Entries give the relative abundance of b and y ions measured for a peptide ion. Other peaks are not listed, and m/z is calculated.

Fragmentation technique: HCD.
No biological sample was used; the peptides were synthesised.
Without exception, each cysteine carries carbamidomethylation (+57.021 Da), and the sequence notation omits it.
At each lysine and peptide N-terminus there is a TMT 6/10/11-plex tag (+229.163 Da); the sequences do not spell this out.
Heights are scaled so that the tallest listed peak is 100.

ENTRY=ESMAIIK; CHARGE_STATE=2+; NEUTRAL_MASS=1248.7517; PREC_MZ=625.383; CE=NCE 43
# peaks
359.213 51 [b1]
376.276 73 [y1]
446.245 46 [b2]
489.360 51 [y2]
577.285 54 [b3]
602.444 19 [y3]
648.322 100 [b4]
673.481 14 [y4]
761.406 43 [b5]
804.521 4 [y5]
874.491 10 [b6]
891.553 9 [y6]
END

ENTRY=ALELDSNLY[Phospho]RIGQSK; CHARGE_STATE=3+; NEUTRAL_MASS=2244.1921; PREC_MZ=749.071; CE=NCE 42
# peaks
301.207 100 [b1]
376.276 41 [y1]
414.291 54 [b2]
459.290 6 [y6(2+)]
463.308 45 [y2]
543.334 83 [b3]
580.805 4 [y7(2+)]
591.366 15 [y3]
637.347 5 [y8(2+)]
648.388 79 [y4]
656.418 27 [b4]
694.368 5 [y9(2+)]
737.884 40 [y10(2+)]
742.871 9 [b10(2+)]
761.472 32 [y5]
771.445 73 [b5]
795.398 3 [y11(2+)]
827.924 3 [b12(2+)]
851.940 8 [y12(2+)]
858.477 19 [b6]
916.461 3 [y13(2+)]
935.469 3 [b14(2+)]
972.520 31 [b7]
973.003 4 [y14(2+)]
1085.604 7 [b8]
1328.634 3 [b9]
1474.762 3 [y10]
END

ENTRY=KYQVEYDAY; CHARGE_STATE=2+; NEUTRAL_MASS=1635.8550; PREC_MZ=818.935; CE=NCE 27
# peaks
182.081 2 [y1]
253.118 3 [y2]
489.313 8 [b4(2+)]
553.834 26 [b5(2+)]
587.428 2 [b1]
635.366 16 [b6(2+)]
692.879 100 [b7(2+)]
728.398 46 [b8(2+)]
750.491 1 [b2]
878.550 2 [b3]
977.618 2 [b4]
1106.661 3 [b5]
END

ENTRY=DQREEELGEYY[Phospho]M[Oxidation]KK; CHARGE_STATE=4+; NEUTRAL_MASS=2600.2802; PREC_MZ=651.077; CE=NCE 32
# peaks
315.182 7 [b3(2+)]
345.197 100 [b1]
367.270 4 [y2(2+)]
376.276 11 [y1]
379.703 5 [b4(2+)]
429.559 2 [y5(3+)]
440.788 2 [y3(2+)]
444.225 17 [b5(2+)]
508.746 23 [b6(2+)]
562.303 5 [y4(2+)]
565.288 12 [b7(2+)]
593.799 7 [b8(2+)]
629.357 4 [b3]
643.835 16 [y5(2+)]
658.320 24 [b9(2+)]
710.351 2 [y12(3+)]
736.867 18 [y7(2+)]
739.852 3 [b10(2+)]
742.678 4 [b13(3+)]
753.037 37 [y13(3+)]
793.409 12 [y8(2+)]
857.930 4 [y9(2+)]
END

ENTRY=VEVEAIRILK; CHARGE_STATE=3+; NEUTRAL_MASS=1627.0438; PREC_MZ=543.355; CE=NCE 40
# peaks
329.239 30 [b1]
376.276 100 [y1]
379.776 7 [y4(2+)]
436.318 5 [y5(2+)]
458.281 45 [b2]
471.837 50 [y6(2+)]
489.360 82 [y2]
513.811 30 [b7(2+)]
536.358 5 [y7(2+)]
557.350 41 [b3]
570.353 5 [b8(2+)]
585.892 25 [y8(2+)]
602.444 57 [y3]
626.895 7 [b9(2+)]
650.414 27 [y9(2+)]
686.392 80 [b4]
757.429 77 [b5]
870.513 20 [b6]
1071.709 5 [y7]
1170.777 5 [y8]
1299.820 9 [y9]
END

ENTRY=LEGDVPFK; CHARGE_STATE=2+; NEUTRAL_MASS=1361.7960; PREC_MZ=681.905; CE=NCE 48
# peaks
343.254 22 [b1]
376.276 32 [y1]
472.297 15 [b2]
523.344 11 [y2]
529.318 6 [b3]
620.397 40 [y3]
644.345 100 [b4]
719.465 7 [y4]
743.414 8 [b5]
840.466 1 [b6]
891.514 1 [y6]
END